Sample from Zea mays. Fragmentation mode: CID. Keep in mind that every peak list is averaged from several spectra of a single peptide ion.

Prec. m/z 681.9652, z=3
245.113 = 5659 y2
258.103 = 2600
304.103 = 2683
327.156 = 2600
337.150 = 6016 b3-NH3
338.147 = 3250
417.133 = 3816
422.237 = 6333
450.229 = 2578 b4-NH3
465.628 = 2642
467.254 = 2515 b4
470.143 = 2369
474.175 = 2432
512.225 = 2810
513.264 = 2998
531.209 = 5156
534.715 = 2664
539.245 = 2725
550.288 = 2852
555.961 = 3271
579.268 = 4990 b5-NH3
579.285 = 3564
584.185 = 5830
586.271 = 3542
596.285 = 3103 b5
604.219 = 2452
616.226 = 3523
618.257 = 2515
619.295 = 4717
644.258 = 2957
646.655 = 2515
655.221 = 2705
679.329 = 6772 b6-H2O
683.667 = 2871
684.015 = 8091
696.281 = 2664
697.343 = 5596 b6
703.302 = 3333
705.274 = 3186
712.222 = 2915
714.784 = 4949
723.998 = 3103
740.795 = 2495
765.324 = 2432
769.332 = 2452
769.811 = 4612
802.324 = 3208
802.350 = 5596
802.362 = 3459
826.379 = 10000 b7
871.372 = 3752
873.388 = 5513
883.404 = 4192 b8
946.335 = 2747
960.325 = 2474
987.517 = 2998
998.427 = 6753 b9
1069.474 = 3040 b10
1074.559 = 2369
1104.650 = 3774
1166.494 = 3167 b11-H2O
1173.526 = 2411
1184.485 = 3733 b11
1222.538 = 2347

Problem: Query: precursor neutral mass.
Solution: The calculation (m/z − 1.00728) × 3 returns 2042.874 Da.

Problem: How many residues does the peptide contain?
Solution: 18 residues in total.

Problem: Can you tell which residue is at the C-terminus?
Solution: E, that is, glutamate.

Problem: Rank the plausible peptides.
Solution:
* QPQIETEGDADNEQMIPE - 0.99

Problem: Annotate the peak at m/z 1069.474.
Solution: m/z 1069.474 is assigned as b10, that is, the first 10 residues (QPQIETEGDA), charge 1+.